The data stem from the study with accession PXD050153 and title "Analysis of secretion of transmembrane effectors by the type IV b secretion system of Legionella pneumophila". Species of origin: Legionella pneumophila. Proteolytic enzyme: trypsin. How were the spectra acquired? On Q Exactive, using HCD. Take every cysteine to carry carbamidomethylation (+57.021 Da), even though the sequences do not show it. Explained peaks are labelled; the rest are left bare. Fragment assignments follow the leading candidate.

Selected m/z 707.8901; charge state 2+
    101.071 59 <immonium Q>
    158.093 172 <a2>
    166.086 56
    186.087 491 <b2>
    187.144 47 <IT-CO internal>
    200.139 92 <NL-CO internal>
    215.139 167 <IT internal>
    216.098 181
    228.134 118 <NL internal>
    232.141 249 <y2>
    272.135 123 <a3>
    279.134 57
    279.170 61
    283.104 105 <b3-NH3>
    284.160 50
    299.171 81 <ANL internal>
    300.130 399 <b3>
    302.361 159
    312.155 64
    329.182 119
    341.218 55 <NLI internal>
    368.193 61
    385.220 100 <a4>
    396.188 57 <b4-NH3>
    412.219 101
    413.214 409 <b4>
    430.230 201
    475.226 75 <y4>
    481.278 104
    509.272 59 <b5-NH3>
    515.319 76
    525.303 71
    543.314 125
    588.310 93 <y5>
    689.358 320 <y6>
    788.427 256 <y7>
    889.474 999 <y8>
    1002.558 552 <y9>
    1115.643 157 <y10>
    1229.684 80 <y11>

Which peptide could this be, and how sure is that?
NANLITVTLQDGR
Estimated confidence: 0.99

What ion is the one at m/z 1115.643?
m/z 1115.643: y10, the last 10 residues (LITVTLQDGR), charge 1+.

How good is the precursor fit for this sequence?
Expected m/z 707.8861; deviation +5.7 ppm.